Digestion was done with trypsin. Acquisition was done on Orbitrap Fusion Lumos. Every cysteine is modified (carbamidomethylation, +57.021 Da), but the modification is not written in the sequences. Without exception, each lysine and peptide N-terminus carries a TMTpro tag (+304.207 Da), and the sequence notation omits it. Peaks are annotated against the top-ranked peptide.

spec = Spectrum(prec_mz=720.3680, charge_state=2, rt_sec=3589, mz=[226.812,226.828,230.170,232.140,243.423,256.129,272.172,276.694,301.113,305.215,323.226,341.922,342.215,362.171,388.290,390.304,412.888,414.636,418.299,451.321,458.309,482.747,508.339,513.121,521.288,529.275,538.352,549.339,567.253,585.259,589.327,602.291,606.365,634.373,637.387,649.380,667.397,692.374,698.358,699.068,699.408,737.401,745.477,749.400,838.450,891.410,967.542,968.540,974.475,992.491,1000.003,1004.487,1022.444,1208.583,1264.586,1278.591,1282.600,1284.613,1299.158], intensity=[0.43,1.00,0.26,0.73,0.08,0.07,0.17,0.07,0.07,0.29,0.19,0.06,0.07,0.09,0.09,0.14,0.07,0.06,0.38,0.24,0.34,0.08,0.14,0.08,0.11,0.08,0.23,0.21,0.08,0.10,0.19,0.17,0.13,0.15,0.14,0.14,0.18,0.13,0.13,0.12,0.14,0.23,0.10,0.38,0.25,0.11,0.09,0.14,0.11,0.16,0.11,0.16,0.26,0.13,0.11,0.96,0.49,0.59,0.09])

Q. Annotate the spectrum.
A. y2 at 232.140; int PTG at 256.129; intact tag at 305.215; a1 at 390.304; b1 at 418.299; b2 at 549.339; y6-NH3 at 585.259; y6 at 602.291; b3 at 606.365; b4 at 737.401; b5 at 838.450; y9 at 891.410; y10 at 1022.444; b9 at 1208.583

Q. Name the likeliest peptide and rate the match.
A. LMGMTPTGN(deam)GR, probability 0.99

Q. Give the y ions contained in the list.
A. y2, y6, y9 and y10.

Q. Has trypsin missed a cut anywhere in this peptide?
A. Zero.